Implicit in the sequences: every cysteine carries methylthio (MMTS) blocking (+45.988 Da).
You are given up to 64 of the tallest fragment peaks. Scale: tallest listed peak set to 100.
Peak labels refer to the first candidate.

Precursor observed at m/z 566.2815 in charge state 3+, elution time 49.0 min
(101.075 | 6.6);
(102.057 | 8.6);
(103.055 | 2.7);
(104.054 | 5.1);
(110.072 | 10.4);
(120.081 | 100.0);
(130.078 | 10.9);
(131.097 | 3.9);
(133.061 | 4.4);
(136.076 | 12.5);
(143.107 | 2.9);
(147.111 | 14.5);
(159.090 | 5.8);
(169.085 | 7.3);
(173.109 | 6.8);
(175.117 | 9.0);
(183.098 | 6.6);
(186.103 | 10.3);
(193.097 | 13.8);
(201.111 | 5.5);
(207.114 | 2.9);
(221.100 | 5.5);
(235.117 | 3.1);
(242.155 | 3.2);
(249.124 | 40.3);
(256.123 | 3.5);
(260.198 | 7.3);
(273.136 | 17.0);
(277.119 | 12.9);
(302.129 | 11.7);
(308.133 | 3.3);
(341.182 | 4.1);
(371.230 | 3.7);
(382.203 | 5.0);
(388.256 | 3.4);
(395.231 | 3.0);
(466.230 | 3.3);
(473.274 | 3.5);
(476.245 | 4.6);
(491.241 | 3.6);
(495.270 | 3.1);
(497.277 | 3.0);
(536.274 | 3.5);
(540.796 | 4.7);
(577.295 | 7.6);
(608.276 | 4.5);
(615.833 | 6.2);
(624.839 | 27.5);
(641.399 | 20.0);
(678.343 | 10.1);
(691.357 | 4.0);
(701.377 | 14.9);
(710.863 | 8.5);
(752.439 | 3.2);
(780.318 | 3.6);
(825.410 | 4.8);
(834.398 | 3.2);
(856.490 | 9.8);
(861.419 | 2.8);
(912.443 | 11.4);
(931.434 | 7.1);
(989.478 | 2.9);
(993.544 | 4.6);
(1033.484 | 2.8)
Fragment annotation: y1 = 147.111, y2 = 260.198, y3 = 388.256, y6 = 641.399, y8 = 856.490, y9 = 993.544, y9^2+ = 497.277, y10^2+ = 540.796, y12^2+ = 624.839, y14^2+ = 710.863, b2 = 277.119, y3-NH3 = 371.230, y12-H2O^2+ = 615.833, a2 = 249.124, int PASHSQ = 608.276, H immonium = 110.072, F immonium = 120.081
Best match: FEGDPASHSQPGVQLK, 99%
Modifications: none
Theoretical neutral mass: 1695.8216 Da
Mass error: +0.6 ppm
Bonds covered: 9 of 15
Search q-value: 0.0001
Measured neutral mass: 1695.823 Da

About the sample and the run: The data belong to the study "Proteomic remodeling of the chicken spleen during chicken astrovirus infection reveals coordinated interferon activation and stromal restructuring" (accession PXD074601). The sample under study is from Gallus gallus. Experimental condition: strain: specific-pathogen-free White Leghorn; material: spleen; time: 4 days post-infection. Cleaved with trypsin. The mass spectrometer was Q Exactive.